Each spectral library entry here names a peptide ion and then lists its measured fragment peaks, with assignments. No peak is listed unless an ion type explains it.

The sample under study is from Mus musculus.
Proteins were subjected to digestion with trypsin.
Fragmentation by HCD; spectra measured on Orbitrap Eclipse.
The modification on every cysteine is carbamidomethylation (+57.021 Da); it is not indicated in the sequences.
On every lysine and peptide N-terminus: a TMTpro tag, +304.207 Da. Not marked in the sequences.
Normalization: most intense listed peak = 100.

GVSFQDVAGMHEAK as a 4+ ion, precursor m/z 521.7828
110.071 21 imm. H
120.081 97 imm. F
187.108 7 internal VS
207.113 14 internal SF-CO
215.103 3 internal DV
228.134 3 internal VAG
235.108 3 internal SF
239.114 3 internal HE-CO
244.093 9 internal QD
249.098 2 internal HE-H2O
267.109 9 internal HE
269.107 4 internal MH
276.134 5 internal FQ
286.140 3 internal DVA
305.215 6 intact tag
326.129 4 internal GMH
343.161 6 internal QDV
362.236 32 b1+
391.161 4 internal FQD
394.733 38 y4++
397.167 7 internal AGMH
398.151 2 internal MHE
433.310 19 a2+
451.320 38 y1+
455.171 5 internal GMHE
460.253 5 y5++
461.305 52 b2+
488.764 14 y6++
504.347 3 y2-H2O+
515.277 3 y7-H2O++
524.283 28 y7++
530.326 53 b3-H2O+
548.337 100 b3+
573.817 13 y8++
622.325 2 y9-H2O++
631.331 27 y9++
633.390 7 y3-H2O+
651.400 43 y3+
667.411 15 a4+
677.394 10 b4-H2O+
686.354 4 y10-H2O++
686.847 19 y10-NH3++
695.360 5 y10++
695.405 24 b4+
788.459 19 y4+
823.466 3 b5+
919.500 2 y5+
921.467 2 b6-NH3+
938.491 16 b6+
976.520 5 y6+
1047.557 3 y7+
Confidence: 99%